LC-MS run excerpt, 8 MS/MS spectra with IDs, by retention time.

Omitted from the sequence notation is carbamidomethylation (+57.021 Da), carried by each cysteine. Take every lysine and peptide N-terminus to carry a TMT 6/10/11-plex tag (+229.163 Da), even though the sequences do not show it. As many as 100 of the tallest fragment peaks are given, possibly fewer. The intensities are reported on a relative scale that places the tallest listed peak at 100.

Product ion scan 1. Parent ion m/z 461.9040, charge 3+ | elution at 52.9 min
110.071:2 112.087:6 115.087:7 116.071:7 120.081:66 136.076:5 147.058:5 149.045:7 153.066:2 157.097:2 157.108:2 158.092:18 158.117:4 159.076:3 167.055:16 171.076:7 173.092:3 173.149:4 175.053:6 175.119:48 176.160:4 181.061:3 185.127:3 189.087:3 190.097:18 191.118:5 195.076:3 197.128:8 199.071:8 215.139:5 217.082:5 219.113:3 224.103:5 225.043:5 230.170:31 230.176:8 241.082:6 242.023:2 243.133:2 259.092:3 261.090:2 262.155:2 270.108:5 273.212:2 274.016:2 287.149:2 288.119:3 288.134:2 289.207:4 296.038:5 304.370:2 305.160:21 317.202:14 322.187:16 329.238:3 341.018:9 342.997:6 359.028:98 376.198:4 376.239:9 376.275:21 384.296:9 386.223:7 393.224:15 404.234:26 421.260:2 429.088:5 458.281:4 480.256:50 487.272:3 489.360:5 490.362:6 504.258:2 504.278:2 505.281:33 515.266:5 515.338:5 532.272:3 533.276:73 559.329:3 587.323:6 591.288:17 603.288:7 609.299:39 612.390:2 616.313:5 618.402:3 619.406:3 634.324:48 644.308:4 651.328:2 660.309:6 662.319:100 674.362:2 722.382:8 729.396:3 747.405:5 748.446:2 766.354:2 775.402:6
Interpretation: SSEEIESAFR [0.99]
Mods: only the fixed ones | Calculated mass: 1382.6881 Da | Matched intensity: 65%
Peak labels: 112.087 is immonium R-NH3, 120.081 is immonium F, 157.108 is y1-H2O, 158.092 is y1-NH3, 159.076 is internal SA, 175.119 is y1, 189.087 is internal SE-CO, 191.118 is internal AF-CO, 199.071 is internal SE-H2O, 215.139 is internal EI-CO, 217.082 is internal SE, 219.113 is internal AF, 230.170 is tag ion, 241.082 is internal EE-H2O, 243.133 is internal EI, 259.092 is internal EE, 270.108 is internal ESA-H2O, 288.119 is internal ESA, 289.207 is a1, 305.160 is y2-NH3, 317.202 is b1, 322.187 is y2, 376.198 is y3-NH3, 376.239 is a2, 386.223 is b2-H2O, 393.224 is y3, 404.234 is b2, 480.256 is y4, 505.281 is a3, 515.266 is b3-H2O, 533.276 is b3, 591.288 is y5-H2O, 609.299 is y5, 634.324 is a4, 644.308 is b4-H2O, 662.319 is b4, 722.382 is y6, 747.405 is a5, 775.402 is b5

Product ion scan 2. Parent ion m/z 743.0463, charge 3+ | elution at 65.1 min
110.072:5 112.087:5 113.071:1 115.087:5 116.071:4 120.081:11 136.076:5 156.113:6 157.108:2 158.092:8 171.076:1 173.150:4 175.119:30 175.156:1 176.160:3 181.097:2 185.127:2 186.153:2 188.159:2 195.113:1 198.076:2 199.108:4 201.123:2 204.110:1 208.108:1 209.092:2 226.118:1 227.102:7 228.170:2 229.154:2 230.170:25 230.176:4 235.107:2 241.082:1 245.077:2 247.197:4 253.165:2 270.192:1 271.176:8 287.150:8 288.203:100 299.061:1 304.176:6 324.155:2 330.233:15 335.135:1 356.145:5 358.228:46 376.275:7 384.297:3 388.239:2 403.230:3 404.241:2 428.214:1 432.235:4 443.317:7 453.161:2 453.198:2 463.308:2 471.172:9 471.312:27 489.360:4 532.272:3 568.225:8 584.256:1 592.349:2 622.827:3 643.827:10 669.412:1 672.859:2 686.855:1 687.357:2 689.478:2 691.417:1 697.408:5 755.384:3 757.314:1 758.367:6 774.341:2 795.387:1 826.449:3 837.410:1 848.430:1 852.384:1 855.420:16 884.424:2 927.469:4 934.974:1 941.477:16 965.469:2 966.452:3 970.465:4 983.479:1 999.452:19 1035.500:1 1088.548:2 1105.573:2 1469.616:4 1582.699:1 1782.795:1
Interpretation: QLPEEDFRQPPEEDLR [0.99]
Mods: only the fixed ones | Calculated mass: 2226.1120 Da | Matched intensity: 75%
Peak labels: 112.087 is immonium R-NH3, 120.081 is immonium F, 157.108 is y1-H2O, 158.092 is y1-NH3, 175.119 is y1, 195.113 is internal PP, 199.108 is internal PE-CO, 209.092 is internal PE-H2O, 226.118 is internal QP, 227.102 is internal PE, 230.170 is tag ion, 245.077 is internal ED, 270.192 is y2-H2O, 271.176 is y2-NH3, 288.203 is y2, 304.176 is internal FR, 324.155 is internal PPE, 330.233 is a1, 356.145 is internal PEE, 358.228 is b1, 403.230 is y3, 428.214 is y7++, 432.235 is internal FRQ, 443.317 is a2, 453.198 is internal PPEE, 471.172 is internal PEED, 471.312 is b2, 532.272 is y4, 568.225 is internal PPEED, 584.256 is internal PEEDL, 622.827 is b8++, 643.827 is y10++, 669.412 is a4, 686.855 is b9++, 687.357 is b9++ 13C, 697.408 is b4, 758.367 is y6, 774.341 is internal PEEDFR, 826.449 is b5, 837.410 is y7-H2O, 848.430 is b12++, 855.420 is y7, 941.477 is b6, 965.469 is y8-H2O, 966.452 is y8-NH3, 970.465 is b14++, 983.479 is y8, 1088.548 is b7

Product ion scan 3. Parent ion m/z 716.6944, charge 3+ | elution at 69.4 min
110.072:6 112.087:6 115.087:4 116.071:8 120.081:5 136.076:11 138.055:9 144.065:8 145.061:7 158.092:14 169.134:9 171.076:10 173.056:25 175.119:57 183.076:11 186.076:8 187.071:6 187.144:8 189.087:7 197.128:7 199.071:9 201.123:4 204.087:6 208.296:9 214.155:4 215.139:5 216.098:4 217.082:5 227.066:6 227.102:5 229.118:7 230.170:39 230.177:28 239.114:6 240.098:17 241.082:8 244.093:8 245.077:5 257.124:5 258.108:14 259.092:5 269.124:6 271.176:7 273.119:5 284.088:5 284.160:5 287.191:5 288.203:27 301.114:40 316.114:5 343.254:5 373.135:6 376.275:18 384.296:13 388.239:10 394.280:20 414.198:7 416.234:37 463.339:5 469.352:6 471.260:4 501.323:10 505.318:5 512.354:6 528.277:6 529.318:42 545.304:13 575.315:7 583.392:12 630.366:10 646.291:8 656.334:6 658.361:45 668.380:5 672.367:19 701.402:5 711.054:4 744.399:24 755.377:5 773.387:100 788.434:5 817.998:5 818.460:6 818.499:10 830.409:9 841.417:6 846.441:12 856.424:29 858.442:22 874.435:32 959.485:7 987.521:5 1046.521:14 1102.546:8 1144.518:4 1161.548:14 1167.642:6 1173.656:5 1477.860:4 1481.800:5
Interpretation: GELEDTLDSTNAQQELR [0.99]
Mods: only the fixed ones | Calculated mass: 2147.0545 Da | Matched intensity: 61%
Peak labels: 112.087 is immonium R-NH3, 158.092 is y1-NH3, 171.076 is internal ST-H2O, 175.119 is y1, 187.144 is internal TL-CO, 189.087 is internal ST, 197.128 is internal TL-H2O, 199.071 is internal DT-H2O, 201.123 is internal LD-CO, 215.139 is internal TL, 216.098 is internal TN, 217.082 is internal DT, 227.066 is internal ED-H2O, 229.118 is internal LD, 230.170 is tag ion, 240.098 is internal QE-H2O, 245.077 is internal ED, 257.124 is internal QQ, 258.108 is internal QE, 271.176 is y2-NH3, 287.191 is b1, 288.203 is y2, 388.239 is a2, 416.234 is b2, 501.323 is a3, 528.277 is y4-NH3, 529.318 is b3, 545.304 is y4, 630.366 is a4, 656.334 is y5-NH3, 658.361 is b4, 744.399 is y6, 755.377 is b5-H2O, 773.387 is b5, 841.417 is y7-NH3, 846.441 is a6, 856.424 is b6-H2O, 858.442 is y7, 874.435 is b6, 959.485 is y8, 987.521 is b7, 1046.521 is y9, 1102.546 is b8, 1144.518 is y10-NH3, 1161.548 is y10

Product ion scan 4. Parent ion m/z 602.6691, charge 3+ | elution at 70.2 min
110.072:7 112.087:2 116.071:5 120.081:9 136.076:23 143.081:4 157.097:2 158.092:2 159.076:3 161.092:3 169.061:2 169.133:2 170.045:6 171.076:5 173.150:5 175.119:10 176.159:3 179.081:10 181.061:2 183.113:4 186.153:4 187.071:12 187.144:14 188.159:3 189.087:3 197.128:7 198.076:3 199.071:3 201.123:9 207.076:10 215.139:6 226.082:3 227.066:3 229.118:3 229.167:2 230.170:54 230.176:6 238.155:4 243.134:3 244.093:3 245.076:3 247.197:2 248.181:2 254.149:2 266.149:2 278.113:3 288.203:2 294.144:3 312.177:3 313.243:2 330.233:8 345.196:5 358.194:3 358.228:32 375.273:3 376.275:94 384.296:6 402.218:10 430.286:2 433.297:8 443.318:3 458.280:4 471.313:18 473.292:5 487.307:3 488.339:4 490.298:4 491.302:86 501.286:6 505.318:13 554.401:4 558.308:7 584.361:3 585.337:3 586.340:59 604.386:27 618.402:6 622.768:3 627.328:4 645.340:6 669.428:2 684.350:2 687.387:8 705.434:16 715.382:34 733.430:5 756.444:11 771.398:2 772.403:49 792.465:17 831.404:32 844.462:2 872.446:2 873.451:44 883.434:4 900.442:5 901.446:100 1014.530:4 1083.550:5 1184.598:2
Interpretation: QLDEGEISTIDK [0.99]
Mods: only the fixed ones | Calculated mass: 1804.9824 Da | Matched intensity: 70%
Peak labels: 159.076 is internal EG-CO, 161.092 is internal ST-CO, 169.061 is internal EG-H2O, 171.076 is internal ST-H2O, 183.113 is internal IS-H2O, 187.071 is internal EG, 187.144 is internal TI-CO, 189.087 is internal ST, 197.128 is internal TI-H2O, 201.123 is internal IS, 215.139 is internal TI, 227.066 is internal DE-H2O, 229.118 is internal LD, 230.170 is tag ion, 243.134 is internal EI, 245.076 is internal DE, 330.233 is a1, 358.228 is b1, 376.275 is y1, 443.318 is a2, 471.313 is b2, 473.292 is y2-H2O, 491.302 is y2, 586.340 is b3, 604.386 is y3, 687.387 is a4, 705.434 is y4, 715.382 is b4, 772.403 is b5, 792.465 is y5, 873.451 is a6, 883.434 is b6-H2O, 901.446 is b6, 1014.530 is b7, 1083.550 is b8-H2O, 1184.598 is b9-H2O
Likely interfering peptide: GDVGSADIQDLEK (3+, m/z 602.33): 402.218 is b2, 501.286 is b3, 505.318 is y2, 558.308 is b4, 618.402 is y3, 645.340 is b5, 733.430 is y4, 831.404 is b7

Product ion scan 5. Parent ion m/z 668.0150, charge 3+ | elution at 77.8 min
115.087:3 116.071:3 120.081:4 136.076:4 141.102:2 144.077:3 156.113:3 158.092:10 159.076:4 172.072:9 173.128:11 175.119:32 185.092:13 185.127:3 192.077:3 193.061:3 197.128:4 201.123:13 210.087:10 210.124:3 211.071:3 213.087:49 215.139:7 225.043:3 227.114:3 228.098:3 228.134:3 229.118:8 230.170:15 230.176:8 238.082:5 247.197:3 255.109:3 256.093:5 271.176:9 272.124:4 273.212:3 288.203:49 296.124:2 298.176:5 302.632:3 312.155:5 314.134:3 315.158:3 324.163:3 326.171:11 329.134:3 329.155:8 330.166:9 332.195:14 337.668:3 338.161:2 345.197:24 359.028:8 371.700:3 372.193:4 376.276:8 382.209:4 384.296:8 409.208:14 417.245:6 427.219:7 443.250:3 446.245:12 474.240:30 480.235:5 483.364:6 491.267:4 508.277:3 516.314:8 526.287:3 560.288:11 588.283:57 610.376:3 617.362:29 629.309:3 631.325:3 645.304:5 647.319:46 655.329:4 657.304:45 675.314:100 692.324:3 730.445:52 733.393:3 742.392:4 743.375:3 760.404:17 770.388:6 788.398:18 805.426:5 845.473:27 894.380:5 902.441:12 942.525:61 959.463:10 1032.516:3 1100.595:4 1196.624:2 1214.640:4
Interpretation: DENSINGTPDITVEIR [0.99]
Mods: only the fixed ones | Calculated mass: 2001.0218 Da | Matched intensity: 79%
Peak labels: 144.077 is internal NG-CO, 158.092 is y1-NH3, 159.076 is internal GT, 172.072 is internal NG, 173.128 is internal SI-CO, 175.119 is y1, 185.092 is internal PD-CO, 197.128 is internal IT-H2O, 201.123 is internal SI, 213.087 is internal PD, 215.139 is internal IT, 228.134 is internal IN, 229.118 is internal DI, 230.170 is tag ion, 271.176 is y2-NH3, 288.203 is y2, 296.124 is internal TPD-H2O, 312.155 is internal DIT-H2O, 314.134 is internal TPD, 326.171 is internal PDI, 330.166 is internal DIT, 345.197 is b1, 417.245 is y3, 427.219 is internal TPDI, 443.250 is internal ITVE, 446.245 is a2, 474.240 is b2, 516.314 is y4, 526.287 is internal PDITV, 560.288 is a3, 588.283 is b3, 617.362 is y5, 647.319 is a4, 655.329 is internal PDITVE, 657.304 is b4-H2O, 675.314 is b4, 730.445 is y6, 760.404 is a5, 770.388 is b5-H2O, 788.398 is b5, 845.473 is y7, 902.441 is b6, 942.525 is y8, 959.463 is b7, 1100.595 is y10, 1196.624 is y11-H2O, 1214.640 is y11

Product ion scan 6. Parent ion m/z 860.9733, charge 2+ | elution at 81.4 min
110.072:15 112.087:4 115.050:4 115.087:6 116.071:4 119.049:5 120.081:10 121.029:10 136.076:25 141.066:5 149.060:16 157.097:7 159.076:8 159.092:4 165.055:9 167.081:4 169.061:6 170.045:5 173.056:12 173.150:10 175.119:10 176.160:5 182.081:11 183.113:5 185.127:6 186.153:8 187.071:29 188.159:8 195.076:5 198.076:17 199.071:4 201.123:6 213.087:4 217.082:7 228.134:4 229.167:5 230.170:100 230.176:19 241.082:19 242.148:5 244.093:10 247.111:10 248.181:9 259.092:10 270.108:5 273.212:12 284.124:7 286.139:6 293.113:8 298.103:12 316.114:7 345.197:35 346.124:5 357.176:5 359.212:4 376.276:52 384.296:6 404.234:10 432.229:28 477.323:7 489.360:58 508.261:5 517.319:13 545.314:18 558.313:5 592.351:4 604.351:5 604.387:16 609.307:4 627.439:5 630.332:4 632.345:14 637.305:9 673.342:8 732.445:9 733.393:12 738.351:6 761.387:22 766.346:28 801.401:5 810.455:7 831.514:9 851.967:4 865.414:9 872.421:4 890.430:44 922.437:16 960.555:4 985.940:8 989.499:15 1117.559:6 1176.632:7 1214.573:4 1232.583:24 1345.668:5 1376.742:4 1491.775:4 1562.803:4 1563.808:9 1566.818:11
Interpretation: DSLSEEVQDLK [0.99]
Mods: only the fixed ones | Calculated mass: 1719.9296 Da | Matched intensity: 47%
Peak labels: 230.170 is tag ion, 345.197 is b1, 346.124 is internal SEE, 357.176 is internal EVQ, 376.276 is y1, 404.234 is a2, 432.229 is b2, 489.360 is y2, 517.319 is a3, 545.314 is b3, 604.351 is a4, 604.387 is y3, 632.345 is b4, 732.445 is y4, 733.393 is a5, 761.387 is b5, 831.514 is y5, 851.967 is precursor-H2O++, 872.421 is b6-H2O, 890.430 is b6, 960.555 is y6, 989.499 is b7, 1117.559 is b8, 1176.632 is y8, 1214.573 is b9-H2O, 1232.583 is b9, 1345.668 is b10, 1376.742 is y10

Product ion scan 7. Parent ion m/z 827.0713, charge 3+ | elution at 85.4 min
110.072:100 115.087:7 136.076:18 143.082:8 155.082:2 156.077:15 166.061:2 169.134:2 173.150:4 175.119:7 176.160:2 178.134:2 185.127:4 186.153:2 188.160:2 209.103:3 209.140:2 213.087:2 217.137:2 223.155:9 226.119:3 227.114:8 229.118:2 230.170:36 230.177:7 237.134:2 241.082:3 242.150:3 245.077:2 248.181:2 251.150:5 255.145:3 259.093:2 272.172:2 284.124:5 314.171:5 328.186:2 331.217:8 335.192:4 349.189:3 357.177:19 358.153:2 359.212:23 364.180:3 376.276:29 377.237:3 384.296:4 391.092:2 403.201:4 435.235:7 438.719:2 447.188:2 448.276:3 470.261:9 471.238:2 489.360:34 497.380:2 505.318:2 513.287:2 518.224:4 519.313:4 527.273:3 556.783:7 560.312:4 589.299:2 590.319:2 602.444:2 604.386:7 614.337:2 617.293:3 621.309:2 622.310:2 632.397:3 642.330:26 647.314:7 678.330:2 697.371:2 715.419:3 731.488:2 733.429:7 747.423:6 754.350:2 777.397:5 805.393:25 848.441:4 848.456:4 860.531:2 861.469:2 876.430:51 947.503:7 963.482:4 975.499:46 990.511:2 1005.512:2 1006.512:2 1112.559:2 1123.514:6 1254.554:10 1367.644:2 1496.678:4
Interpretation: EPGEYAVHIMCDDEDIK [0.99]
Mods: only the fixed ones | Calculated mass: 2478.1813 Da | Matched intensity: 69%
Peak labels: 110.072 is immonium H, 136.076 is immonium Y, 155.082 is internal PG, 209.140 is internal VH-CO, 223.155 is internal HI-CO, 229.118 is internal DI, 230.170 is tag ion, 237.134 is internal VH, 245.077 is internal DE, 251.150 is internal HI, 284.124 is internal PGE, 331.217 is a1, 359.212 is b1, 376.276 is y1, 391.092 is internal CDD, 447.188 is internal PGEY, 471.238 is internal YAVH, 489.360 is y2, 513.287 is b3, 518.224 is internal PGEYA, 556.783 is b8++, 604.386 is y3, 614.337 is a4, 617.293 is internal PGEYAV, 642.330 is b4, 715.419 is y4-H2O, 733.429 is y4, 777.397 is a5, 805.393 is b5, 848.441 is a6, 848.456 is y5, 876.430 is b6, 947.503 is a7, 963.482 is y6, 975.499 is b7, 1112.559 is b8, 1123.514 is y7, 1254.554 is y8, 1367.644 is y9

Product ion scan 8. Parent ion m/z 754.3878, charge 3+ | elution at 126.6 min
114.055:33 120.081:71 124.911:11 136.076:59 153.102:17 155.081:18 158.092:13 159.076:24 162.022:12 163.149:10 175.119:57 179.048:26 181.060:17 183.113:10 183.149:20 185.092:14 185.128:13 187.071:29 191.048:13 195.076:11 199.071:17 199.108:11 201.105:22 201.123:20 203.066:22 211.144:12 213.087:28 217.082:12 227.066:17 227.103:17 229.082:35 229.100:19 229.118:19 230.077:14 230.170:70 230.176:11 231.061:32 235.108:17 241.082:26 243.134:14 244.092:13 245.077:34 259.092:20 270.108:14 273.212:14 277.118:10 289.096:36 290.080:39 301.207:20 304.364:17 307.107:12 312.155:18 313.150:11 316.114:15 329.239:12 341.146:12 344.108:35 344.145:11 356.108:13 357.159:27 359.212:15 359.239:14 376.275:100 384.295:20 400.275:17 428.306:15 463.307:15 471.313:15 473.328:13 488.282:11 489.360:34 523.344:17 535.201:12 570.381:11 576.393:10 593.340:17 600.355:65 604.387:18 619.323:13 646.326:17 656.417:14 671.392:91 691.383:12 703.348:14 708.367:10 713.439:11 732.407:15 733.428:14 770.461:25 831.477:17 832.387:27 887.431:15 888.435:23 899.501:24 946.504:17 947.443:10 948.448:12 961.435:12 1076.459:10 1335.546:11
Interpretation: AVAEAVETGEEDVIMEALR [0.99]
Mods: only the fixed ones | Calculated mass: 2260.1460 Da | Matched intensity: 25%
Peak labels: 158.092 is y1-NH3, 175.119 is y1, 230.170 is tag ion, 273.212 is a1, 301.207 is b1, 316.114 is internal GEE, 344.145 is internal EDV, 359.239 is y3, 400.275 is b2, 471.313 is b3, 488.282 is y4, 600.355 is b4, 619.323 is y5, 671.392 is b5, 732.407 is y6, 770.461 is b6, 831.477 is y7, 899.501 is b7, 946.504 is y8

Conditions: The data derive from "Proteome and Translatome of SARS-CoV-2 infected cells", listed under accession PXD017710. Species: Homo sapiens. Sample conditions: run type: fraction series; material: cells; fraction: 1. Cleaved with trypsin. For these measurements the instrument was Q Exactive HF and fragmentation was done by HCD.